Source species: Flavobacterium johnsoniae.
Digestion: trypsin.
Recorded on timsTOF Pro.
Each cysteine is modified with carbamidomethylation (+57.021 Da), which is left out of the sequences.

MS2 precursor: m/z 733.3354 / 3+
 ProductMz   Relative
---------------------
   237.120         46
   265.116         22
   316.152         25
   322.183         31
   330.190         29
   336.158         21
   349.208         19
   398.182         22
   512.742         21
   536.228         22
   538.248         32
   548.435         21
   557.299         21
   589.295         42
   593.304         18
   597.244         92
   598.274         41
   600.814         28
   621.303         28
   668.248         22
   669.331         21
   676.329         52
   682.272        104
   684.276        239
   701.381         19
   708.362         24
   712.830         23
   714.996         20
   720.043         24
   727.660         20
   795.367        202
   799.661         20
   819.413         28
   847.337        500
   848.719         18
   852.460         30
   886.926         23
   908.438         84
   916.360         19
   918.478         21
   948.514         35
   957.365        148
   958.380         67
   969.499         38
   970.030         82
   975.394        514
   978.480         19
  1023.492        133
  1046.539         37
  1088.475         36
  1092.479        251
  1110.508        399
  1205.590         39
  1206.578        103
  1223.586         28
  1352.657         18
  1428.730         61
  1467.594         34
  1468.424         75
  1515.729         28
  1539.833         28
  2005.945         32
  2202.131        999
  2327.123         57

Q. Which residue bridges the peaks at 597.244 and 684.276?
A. The separation is 87.032, consistent with serine (S) at residue mass 87.032.

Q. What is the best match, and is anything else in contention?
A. AEHSQELIDSIQYSCDFR
How sure: 99%

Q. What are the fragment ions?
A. 975.394 -> y7+, 847.337 -> y6+, 1110.508 -> b10+, 1092.479 -> b10-H2O+, 684.276 -> y5+, 795.367 -> b7+, 1023.492 -> b9+, 682.272 -> b6+, 1206.578 -> b11-NH3+, 597.244 -> y4+, 908.438 -> b8+, 958.380 -> y7-NH3+, 676.329 -> b12++, 1205.590 -> b11-H2O+, 1088.475 -> y8+, 322.183 -> y2+, 1223.586 -> b11+, 316.152 -> int IDS, 398.182 -> b7++, 536.228 -> y8-NH3++, 727.660 -> precursor-NH3+++

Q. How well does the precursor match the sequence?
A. Expected m/z 733.3321; deviation +4.4 ppm.